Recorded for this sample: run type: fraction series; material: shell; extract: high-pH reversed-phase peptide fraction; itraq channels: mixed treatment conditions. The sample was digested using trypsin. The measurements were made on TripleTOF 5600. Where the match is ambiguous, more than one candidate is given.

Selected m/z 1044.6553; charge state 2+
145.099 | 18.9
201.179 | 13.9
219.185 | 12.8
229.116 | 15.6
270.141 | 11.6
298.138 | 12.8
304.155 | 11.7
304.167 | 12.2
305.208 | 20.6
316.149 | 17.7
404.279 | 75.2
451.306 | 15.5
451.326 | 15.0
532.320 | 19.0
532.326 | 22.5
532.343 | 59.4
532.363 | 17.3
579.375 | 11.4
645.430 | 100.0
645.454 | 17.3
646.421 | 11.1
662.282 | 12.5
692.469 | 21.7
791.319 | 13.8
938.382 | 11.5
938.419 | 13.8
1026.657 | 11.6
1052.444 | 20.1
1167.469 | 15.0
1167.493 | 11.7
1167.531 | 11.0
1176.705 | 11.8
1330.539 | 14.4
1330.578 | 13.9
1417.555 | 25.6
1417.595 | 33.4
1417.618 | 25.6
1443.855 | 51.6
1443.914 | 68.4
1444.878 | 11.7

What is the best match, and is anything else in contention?
(itraq8)-VQLPGLNQELLQK(itraq8), very strong

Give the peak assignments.
404.279	b1
451.326	y1
532.343	b2
579.375	y2
645.430	b3
692.469	y3
1176.705	y7
1443.855	y10